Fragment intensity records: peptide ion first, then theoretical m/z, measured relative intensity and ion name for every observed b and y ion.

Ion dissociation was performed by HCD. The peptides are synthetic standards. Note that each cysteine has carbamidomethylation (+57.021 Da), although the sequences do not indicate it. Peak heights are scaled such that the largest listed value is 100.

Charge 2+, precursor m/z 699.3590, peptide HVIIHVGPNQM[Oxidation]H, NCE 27
156.077	32	y1
237.135	100	b2
303.112	23	y2
350.219	50	b3
431.171	10	y3
463.303	45	b4
468.211	7	y8²⁺
545.214	13	y4
548.307	11	b10²⁺
581.295	20	y10²⁺
600.362	37	b5
621.824	28	b11²⁺
630.830	36	y11²⁺
642.266	23	y5
756.452	13	b7
798.356	35	y7
935.415	58	y8
967.547	3	b9
1048.499	40	y9
1095.606	16	b10
1161.583	85	y10
1242.641	21	b11
1260.652	4	y11

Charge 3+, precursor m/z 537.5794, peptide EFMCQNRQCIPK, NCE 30
147.113	13	y1
244.166	63	y2
277.118	5	b2
401.224	2	y6²⁺
458.245	23	y7²⁺
517.280	2	y4
522.274	35	y8²⁺
602.290	100	y9²⁺
645.339	2	y5
667.810	85	y10²⁺
741.344	7	y11²⁺

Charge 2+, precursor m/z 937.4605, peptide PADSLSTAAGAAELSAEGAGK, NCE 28
147.113	16	y1
169.097	21	b2
204.134	17	y2
275.171	8	y3
284.124	84	b3
332.193	43	y4
371.156	36	b4
461.235	25	y5
484.240	46	b5
532.273	25	y6
571.272	30	b6
619.305	41	y7
672.320	12	b7
732.389	28	y8
743.357	30	b8
814.394	28	b9
853.416	9	y19²⁺
861.431	28	y9
932.468	57	y10
942.453	10	b11
1003.505	26	y11
1013.490	12	b12
1060.527	100	y12
1131.564	82	y13
1202.601	59	y14
1303.649	46	y15
1390.681	78	y16
1503.765	11	y17

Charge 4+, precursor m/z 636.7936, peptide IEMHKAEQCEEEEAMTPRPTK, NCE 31
147.113	20	y1
243.134	57	b2
248.160	8	y2
299.687	14	y5²⁺
451.250	13	y8²⁺
515.771	8	y9²⁺
598.367	100	y5
644.814	13	y11²⁺
693.295	19	b11²⁺
699.415	59	y6
709.335	18	y12²⁺
724.333	23	y18³⁺
757.816	26	b12²⁺
766.338	40	b19³⁺
768.014	16	y19³⁺
789.350	9	y13²⁺
822.337	25	b13²⁺
839.408	19	b7
857.856	18	b14²⁺
901.492	20	y8
953.419	8	y16²⁺
1017.467	11	y17²⁺
1030.535	17	y9

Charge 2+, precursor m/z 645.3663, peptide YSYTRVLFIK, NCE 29
147.113	68	y1
251.103	11	b2
260.197	37	y2
407.265	11	y3
442.237	4	b7²⁺
515.771	3	b8²⁺
520.319	7	y8²⁺
563.835	16	y9²⁺
671.315	4	b5
770.383	5	b6
876.567	4	y7
883.467	39	b7
1030.536	100	b8
1039.630	18	y8
1126.662	18	y9
1143.620	59	b9

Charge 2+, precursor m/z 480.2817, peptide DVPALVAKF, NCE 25
166.086	3	y1
215.103	8	b2
294.181	1	y2
312.155	1	b3
365.218	2	y3
373.234	100	y7²⁺
383.193	1	b4
422.768	1	y8²⁺
464.287	2	y4
496.277	1	b5
577.371	5	y5
595.345	1	b6
648.408	3	y6
666.382	1	b7
745.461	24	y7
794.477	1	b8